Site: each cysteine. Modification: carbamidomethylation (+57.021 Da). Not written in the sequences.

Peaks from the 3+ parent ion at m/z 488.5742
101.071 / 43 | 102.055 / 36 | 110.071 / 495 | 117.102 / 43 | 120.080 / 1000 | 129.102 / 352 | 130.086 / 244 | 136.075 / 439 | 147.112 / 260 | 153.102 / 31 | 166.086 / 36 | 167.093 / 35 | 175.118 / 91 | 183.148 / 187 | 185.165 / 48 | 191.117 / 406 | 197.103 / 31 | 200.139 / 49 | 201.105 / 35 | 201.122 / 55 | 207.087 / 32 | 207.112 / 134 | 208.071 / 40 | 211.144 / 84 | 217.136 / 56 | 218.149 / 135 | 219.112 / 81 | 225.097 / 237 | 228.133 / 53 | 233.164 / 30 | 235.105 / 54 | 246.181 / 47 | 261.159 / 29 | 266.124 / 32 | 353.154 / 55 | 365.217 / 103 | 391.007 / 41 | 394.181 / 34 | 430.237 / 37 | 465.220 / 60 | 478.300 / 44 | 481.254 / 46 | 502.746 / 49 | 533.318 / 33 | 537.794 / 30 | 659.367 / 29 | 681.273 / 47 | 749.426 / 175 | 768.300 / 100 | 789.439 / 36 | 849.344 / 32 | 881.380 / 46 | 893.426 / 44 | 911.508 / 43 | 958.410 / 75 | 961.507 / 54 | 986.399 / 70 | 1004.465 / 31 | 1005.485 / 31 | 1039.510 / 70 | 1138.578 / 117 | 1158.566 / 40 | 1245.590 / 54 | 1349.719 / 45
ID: AFSHQYDHLFAK [secure, 99%]
PTMs: none; Elemental formula: C69H94N18O18; Monoisotopic mass: 1462.6993 Da; Error: +1.0 ppm; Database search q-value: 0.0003; Order not fixed by the main ion series: A1-F2, H4-D7
Marked peaks: 101.071 Imm-Q, 110.071 Imm-H, 120.080 Imm-F, 129.102 y1-H2O, 130.086 y1-NH3, 136.075 Imm-Y, 147.112 y1, 191.117 a2, 197.103 internal SH-CO, 200.139 y2-H2O, 201.105 b2-H2O, 201.122 y2-NH3, 207.087 internal SH-H2O, 207.112 internal FS-CO, 218.149 y2, 219.112 b2, 225.097 internal SH, 233.164 internal LF-CO, 235.105 internal FS, 261.159 internal LF, 266.124 internal HQ, 353.154 internal SHQ, 365.217 y3, 478.300 y4, 502.746 y8-NH3++, 849.344 b7, 958.410 a8, 986.399 b8, 1004.465 y8-NH3, 1158.566 y9, 1245.590 y10

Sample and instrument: Digestion protease: trypsin. The mass spectrometer used for acquisition was Q Exactive. Peaks come from MaxQuant's processed lists, in which most multiply charged fragments are given as 1+.